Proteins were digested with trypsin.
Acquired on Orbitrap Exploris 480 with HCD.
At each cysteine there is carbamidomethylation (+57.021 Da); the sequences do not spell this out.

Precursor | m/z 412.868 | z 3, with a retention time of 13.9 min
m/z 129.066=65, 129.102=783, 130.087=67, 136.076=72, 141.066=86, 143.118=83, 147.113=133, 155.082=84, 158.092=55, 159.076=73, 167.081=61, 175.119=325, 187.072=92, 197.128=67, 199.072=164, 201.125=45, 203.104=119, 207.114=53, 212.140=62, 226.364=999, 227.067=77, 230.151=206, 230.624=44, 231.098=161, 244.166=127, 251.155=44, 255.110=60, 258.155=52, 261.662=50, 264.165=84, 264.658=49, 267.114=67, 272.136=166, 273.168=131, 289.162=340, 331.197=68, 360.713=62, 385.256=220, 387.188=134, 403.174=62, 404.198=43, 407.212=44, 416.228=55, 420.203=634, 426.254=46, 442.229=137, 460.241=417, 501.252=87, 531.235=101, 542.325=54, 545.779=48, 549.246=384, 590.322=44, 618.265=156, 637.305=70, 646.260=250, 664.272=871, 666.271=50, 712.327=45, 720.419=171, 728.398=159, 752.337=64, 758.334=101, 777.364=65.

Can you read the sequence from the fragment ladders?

Neutral precursor mass: 1235.582 Da, from m/z 412.868 at charge 3+.

y-ion ladder, read starting at the C-terminus, from H2O plus a proton (19.018):
y1 175.119: +156.101 = R
y2 289.162: +114.043 = N
y3 420.203: +131.041 = M
y4 549.246: +129.043 = E
y5 664.272: +115.026 = maybe D
y6 777.364: +113.092 = L/I
Last y -> MH+ (whole peptide): 459.23 = a gap (residues unknown)

The b-ion series, read from the N-terminus, with a start of 1.007 (one proton):
b2 230.151: +229.144 = possibly K + T
b3 331.197: +101.046 = T
b4 460.241: +129.044 = E

That gives [229.144]TEL[115.026]EMNR; these steps do not settle the rest. L is written for L/I.

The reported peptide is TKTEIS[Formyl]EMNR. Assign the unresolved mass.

Gap 229.144 -> TK (229.143)
Gap 115.026 -> S[Formyl] (115.027)
The peptide's calculated mass is 1235.582 Da.

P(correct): 0.90
Peak identities: 175.119 y(1)+, 289.162 y(2)+, 420.203 y(3)+, 549.246 y(4)+, 664.272 y(5)+, 777.364 y(6)+, 230.151 b(2)+, 331.197 b(3)+, 460.241 b(4)+, 230.624 b(4)++, 158.092 y(1)-NH3+, 272.136 y(2)-NH3+, 403.174 y(3)-NH3+, 531.235 y(4)-H2O+, 646.260 y(5)-H2O+, 212.140 b(2)-H2O+, 442.229 b(4)-H2O+, 203.104 int TE-CO, 231.098 int TE